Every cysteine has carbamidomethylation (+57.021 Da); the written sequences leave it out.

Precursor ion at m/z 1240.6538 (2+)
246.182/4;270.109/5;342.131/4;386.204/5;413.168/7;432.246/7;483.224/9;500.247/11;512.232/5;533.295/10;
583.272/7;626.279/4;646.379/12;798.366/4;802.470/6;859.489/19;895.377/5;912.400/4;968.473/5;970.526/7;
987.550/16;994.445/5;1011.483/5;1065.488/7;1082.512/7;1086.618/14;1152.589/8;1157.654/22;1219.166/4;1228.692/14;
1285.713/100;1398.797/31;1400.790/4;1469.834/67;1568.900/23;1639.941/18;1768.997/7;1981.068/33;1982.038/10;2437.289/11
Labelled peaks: 246.182 (y2+), 432.246 (y4+), 533.295 (y5+), 646.379 (y6+), 802.470 (y8+), 859.489 (y9+), 987.550 (y10+), 1086.618 (y11+), 1157.654 (y12+), 1228.692 (y13+), 1285.713 (y14+), 1398.797 (y15+), 1469.834 (y16+), 1568.900 (y17+), 1639.941 (y18+), 1768.997 (y19+), 1981.068 (y21+), 386.204 (b3+), 500.247 (b4+), 912.400 (b8+), 1011.483 (b9+), 1082.512 (b10+), 970.526 (y10-NH3+), 270.109 (b2-NH3+), 483.224 (b4-NH3+), 895.377 (b8-NH3+), 994.445 (b9-NH3+), 1065.488 (b10-NH3+), 342.131 (PDE internal), 413.168 (PDEA internal), 512.232 (PDEAV internal), 583.272 (PDEAVA internal)
Rank 1: (+43.01)-KDVNPDEAVAIGAAVQGGVLTGEVK (fair); alternatively K(+43.01)DVNPDEAVAIGAAVQGGVLTGEVK (speculative)
Species: Enterobacter cloacae

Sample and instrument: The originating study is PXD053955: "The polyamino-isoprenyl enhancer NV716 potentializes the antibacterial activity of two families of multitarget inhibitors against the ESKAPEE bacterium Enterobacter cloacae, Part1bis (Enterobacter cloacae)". The sample was sourced from Enterobacter cloacae. The digesting enzyme was trypsin. The measurements were made on Q Exactive Plus. Multiply charged fragments may be listed at their singly charged m/z, since the data were charge-deconvoluted.